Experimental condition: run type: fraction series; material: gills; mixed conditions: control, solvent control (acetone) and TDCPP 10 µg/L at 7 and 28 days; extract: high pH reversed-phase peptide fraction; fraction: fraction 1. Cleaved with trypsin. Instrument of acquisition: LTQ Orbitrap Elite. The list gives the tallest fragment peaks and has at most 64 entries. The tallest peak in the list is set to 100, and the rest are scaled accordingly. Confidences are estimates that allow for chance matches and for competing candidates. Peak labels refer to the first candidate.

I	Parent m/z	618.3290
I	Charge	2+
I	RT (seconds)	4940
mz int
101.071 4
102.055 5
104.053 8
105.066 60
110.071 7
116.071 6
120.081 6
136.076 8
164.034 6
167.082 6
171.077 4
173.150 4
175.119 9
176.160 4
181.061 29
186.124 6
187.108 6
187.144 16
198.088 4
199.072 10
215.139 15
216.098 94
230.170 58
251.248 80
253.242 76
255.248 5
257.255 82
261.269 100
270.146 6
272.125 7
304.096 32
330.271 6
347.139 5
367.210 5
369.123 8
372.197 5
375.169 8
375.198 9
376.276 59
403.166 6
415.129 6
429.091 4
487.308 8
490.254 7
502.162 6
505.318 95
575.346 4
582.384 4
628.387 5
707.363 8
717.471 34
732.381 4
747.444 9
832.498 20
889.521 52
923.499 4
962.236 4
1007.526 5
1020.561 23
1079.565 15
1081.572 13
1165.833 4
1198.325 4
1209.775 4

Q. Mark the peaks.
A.
505.318,y2
216.098,b2
376.276,y1
230.170,tag ion
889.521,y6
717.471,y4
304.096,MGD internal
1020.561,y7
832.498,y5
199.072,b2-NH3
104.053,imm. M
487.308,y2-H2O
272.125,GDV internal
403.166,MGDV internal
502.162,b5-NH3
347.139,b3
102.055,imm. E
101.071,imm. Q
198.088,b2-H2O

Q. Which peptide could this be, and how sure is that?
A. SQMGDVIEK[TMT6plex] [99%]

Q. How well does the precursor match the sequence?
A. The calculated m/z is 618.3288, so the error is +0.3 ppm.

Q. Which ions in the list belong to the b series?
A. b2 and b3.

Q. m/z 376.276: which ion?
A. The peak at m/z 376.276 is y1: the last residue (K), charge 1+.

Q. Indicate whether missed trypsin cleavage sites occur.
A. It has none.